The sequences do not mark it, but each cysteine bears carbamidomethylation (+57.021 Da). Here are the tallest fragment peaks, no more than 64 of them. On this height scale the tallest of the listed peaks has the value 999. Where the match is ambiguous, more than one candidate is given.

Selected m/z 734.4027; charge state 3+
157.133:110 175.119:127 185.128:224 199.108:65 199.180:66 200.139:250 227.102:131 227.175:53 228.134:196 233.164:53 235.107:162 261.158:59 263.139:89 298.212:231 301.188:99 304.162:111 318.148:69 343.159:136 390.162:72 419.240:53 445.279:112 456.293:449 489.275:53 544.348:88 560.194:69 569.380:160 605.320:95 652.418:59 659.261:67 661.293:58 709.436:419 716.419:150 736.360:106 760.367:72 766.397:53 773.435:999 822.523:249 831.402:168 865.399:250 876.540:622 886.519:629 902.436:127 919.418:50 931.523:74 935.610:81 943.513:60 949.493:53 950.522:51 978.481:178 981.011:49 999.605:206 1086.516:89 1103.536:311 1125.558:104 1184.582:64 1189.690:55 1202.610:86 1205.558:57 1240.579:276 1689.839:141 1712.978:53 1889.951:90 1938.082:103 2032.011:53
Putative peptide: ALLFVDNSGADVILGM(ox)LPLAR (confidence 99%)
PTMs: oxidation on M16
Mass error: -2.9 ppm
Intensity explained: 54%
Bonds covered: 12 of 20
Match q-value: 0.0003
Fragment assignments: a_2 = 157.133 | y_1 = 175.119 | b_2 = 185.128 | internal-LL-28 = 199.180 | internal-LL = 227.175 | internal-LF-28 = 233.164 | internal-LF = 261.158 | b_3 = 298.212 | internal-LGM(ox) = 318.148 | internal-GADV = 343.159 | b_4 = 445.279 | y_4 = 456.293 | b_5 = 544.348 | y_5 = 569.380 | y_6-64 = 652.418 | y_7-64 = 709.436 | y_6 = 716.419 | y_7 = 773.435 | y_8-64 = 822.523 | y_8 = 886.519 | y_9-64 = 935.610 | y_9 = 999.605 | b_11-17 = 1086.516 | b_11 = 1103.536 | b_12 = 1202.610

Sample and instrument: In terms of species, the sample is from Arabidopsis thaliana. The protein sample was treated with trypsin for digestion. Instrument used: Q Exactive HF. Multiply charged fragments may be listed at their singly charged m/z, since the data were charge-deconvoluted.